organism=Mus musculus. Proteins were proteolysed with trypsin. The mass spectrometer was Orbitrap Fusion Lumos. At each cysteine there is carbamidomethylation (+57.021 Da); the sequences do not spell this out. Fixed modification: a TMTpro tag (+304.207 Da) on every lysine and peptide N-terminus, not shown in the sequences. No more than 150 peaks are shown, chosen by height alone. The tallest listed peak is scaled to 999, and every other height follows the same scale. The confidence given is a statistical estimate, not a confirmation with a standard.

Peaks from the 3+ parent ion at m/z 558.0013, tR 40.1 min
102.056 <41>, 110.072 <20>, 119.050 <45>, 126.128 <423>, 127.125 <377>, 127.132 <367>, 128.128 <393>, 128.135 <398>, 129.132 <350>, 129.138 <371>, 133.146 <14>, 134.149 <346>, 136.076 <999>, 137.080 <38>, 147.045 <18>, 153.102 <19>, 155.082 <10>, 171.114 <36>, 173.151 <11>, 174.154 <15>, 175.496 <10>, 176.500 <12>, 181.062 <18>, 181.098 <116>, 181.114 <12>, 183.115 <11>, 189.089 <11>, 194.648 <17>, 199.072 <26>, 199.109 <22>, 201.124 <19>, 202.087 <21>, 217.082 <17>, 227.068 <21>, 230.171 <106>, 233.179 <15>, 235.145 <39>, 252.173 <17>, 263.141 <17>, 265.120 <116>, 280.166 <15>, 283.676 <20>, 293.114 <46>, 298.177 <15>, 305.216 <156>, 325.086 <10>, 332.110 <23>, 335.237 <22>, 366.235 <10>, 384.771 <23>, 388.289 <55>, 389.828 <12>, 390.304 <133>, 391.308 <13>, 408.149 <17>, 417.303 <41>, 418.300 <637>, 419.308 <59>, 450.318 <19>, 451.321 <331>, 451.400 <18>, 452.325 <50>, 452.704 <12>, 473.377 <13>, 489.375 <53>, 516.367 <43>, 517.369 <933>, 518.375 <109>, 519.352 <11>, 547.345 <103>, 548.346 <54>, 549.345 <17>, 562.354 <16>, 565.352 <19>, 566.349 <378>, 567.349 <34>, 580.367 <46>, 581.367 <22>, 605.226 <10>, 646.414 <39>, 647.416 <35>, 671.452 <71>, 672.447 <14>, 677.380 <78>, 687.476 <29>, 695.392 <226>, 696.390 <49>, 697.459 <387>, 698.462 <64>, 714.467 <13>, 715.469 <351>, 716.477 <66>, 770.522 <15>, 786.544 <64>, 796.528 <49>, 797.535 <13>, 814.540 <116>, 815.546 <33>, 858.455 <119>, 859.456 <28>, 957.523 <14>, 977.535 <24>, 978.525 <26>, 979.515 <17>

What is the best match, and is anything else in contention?
IVPTVYEDK
How sure: 0.99

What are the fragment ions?
451.32 y1, 566.35 y2, 283.68 y2²⁺, 695.39 y3, 858.46 y4, 957.52 y5, 418.30 b1, 517.37 b2, 715.47 b4, 814.54 b5, 677.38 y3-H2O, 697.46 b4-H2O, 796.53 b5-H2O, 390.30 a1, 489.38 a2, 687.48 a4, 786.54 a5, 171.11 internal PT-CO, 181.10 internal PT-H2O, 183.12 internal TV-H2O, 199.11 internal PT, 201.12 internal TV, 235.15 internal VY-CO, 263.14 internal VY, 265.12 internal YE-CO, 280.17 internal VPT-H2O, 293.11 internal YE, 298.18 internal VPT, 102.06 imm E, 136.08 imm Y, 305.22 whole tag, 126.13 reporter ion, 127.13 reporter ion, 127.13 reporter ion, 128.13 reporter ion, 128.14 reporter ion, 129.13 reporter ion, 129.14 reporter ion, 133.15 reporter ion, 134.15 reporter ion, 137.08 imm Y M+1, 391.31 a1 M+1, 452.33 y1 M+1, 518.38 b2 M+1, 567.35 y2 M+1, 696.39 y3 M+1, 698.46 b4-H2O M+1, 716.48 b4 M+1, 797.54 b5-H2O M+1, 815.55 b5 M+1, 859.46 y4 M+1